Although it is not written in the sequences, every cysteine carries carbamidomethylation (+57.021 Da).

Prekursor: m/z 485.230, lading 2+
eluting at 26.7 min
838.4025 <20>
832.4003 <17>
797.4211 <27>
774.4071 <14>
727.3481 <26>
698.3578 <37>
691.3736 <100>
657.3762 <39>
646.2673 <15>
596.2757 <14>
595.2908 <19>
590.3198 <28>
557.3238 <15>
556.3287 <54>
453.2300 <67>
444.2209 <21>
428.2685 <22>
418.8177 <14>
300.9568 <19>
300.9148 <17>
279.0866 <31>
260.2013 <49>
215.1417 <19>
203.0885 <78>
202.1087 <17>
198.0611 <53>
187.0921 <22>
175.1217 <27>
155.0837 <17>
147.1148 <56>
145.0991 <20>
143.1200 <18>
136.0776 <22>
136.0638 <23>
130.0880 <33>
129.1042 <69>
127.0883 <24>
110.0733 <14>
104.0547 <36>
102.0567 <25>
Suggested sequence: MM[Oxidation]TSNEIK [0.80] / M[Oxidation]MTSNEIK [0.20]
The fragments leave the site open.
Protein match: 3-hydroxyacyl-[acyl-carrier-protein] dehydratase FabZ (fabZ, A0A1D2K5T4)
Residues: 1-8
Species: Brochothrix thermosphacta
Observed mass: 968.445 Da
Annotated peaks (top candidate):
- imm(E), 102.0567
- imm(M), 104.0547
- y1-H2O, 129.1042
- y1-NH3, 130.0880
- y1, 147.1148
- y2, 260.2013
- b2, 279.0866
- precursor-CH4SO++, 453.2300
- y5, 590.3198
- y6, 691.3736
- y7-CH4SO, 774.4071
- y7, 838.4025

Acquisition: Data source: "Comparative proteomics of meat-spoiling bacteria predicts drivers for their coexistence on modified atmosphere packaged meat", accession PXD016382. Sample details: material: bacterial cells; medium: meat simulation medium; time: exponential growth phase. Enzyme used for proteolysis: trypsin. Fragmentation: HCD; instrument: Q Exactive HF-X.